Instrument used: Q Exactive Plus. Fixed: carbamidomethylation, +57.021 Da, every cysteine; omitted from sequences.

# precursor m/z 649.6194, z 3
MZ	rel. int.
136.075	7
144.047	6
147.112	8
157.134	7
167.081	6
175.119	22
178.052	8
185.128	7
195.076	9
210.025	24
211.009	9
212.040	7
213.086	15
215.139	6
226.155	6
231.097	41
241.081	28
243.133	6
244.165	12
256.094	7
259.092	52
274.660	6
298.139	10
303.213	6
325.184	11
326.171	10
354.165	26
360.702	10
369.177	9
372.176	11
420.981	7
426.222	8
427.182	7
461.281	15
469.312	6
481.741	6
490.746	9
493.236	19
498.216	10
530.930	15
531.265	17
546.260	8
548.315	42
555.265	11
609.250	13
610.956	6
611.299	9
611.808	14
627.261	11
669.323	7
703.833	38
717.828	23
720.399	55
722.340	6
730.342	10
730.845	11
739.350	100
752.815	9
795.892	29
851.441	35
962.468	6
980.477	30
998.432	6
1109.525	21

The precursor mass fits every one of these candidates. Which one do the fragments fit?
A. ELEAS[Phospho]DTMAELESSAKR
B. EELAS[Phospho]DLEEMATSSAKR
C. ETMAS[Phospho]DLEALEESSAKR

The answer is B, EELAS[Phospho]DLEEMATSSAKR. Matches among the b and y ions: 10 for A, 19 for B and 6 for C.

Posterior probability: 99%
Peak identities: {"739.350": "y14-H3PO4^2+", "720.399": "y7", "259.092": "b2", "548.315": "y5", "231.097": "a2", "703.833": "y13-H3PO4^2+", "851.441": "y8", "980.477": "y9", "795.892": "y15-H3PO4^2+", "241.081": "b2-H2O", "354.165": "b3-H2O", "175.119": "y1", "1109.525": "y10", "461.281": "y4", "611.808": "y11^2+", "555.265": "y10^2+", "325.184": "y6^2+", "372.176": "b3", "627.261": "b6-H3PO4", "360.702": "y7^2+", "490.746": "y9^2+", "752.815": "y13^2+", "546.260": "y10-H2O^2+", "426.222": "y8^2+", "669.323": "y12^2+", "157.134": "LA-CO internal", "185.128": "LA internal", "481.741": "y9-H2O^2+", "274.660": "y5^2+", "243.133": "EL internal", "215.139": "EL-CO internal", "962.468": "y9-H2O", "303.213": "y2", "998.432": "b9-H3PO4"}